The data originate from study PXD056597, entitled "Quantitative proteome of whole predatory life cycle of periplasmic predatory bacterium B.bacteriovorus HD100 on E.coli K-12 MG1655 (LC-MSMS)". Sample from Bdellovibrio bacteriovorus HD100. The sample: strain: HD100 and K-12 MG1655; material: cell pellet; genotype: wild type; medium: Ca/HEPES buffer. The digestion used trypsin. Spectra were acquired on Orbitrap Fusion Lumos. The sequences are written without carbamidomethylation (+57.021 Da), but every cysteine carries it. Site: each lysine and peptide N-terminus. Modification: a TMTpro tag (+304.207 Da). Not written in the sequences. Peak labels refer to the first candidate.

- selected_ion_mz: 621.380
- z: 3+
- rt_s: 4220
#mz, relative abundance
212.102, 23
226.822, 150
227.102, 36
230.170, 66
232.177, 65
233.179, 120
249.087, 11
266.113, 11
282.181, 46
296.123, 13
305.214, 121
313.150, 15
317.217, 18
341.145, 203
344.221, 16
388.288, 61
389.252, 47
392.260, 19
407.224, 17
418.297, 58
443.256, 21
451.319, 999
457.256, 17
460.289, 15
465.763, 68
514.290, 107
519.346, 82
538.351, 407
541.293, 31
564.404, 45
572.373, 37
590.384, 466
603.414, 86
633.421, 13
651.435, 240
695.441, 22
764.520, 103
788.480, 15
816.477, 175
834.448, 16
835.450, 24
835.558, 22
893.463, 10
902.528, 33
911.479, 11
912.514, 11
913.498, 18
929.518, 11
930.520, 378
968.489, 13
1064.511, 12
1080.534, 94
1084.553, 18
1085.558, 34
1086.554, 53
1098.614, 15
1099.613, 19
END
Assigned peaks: y1 +K 451.319, y2 +S 538.351, y3 +L 651.435, y4 +L 764.520, y5 +A 835.558, b1 +L 418.297, b2 +T 519.346, b3 +A 590.384, b5 +PE 816.477, b6 +N 930.520, b8 +PA 1098.614, y3-H2O 633.421, y3-H2O++ 317.217, b3-H2O 572.373, b6-H2O 912.514, b6-NH3 913.498, a5 788.480, a6 902.528, NP internal 212.102, PE internal 227.102, PAL internal 282.181, PEN internal 341.145, intact tag 305.214, b8 M+1 1099.613
Putative IDs:
1. LTAPENPALLSK, high, 99%
PTMs: only the fixed ones; Calculated monoisotopic mass: 1861.1170 Da; Explained intensity: 73%; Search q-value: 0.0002; From protein: Uncharacterized protein (Bd0691, Q6MPZ7); Residues: 166-177; Measured neutral mass: 1861.118 Da; Residues whose order the peaks leave open: P4-E5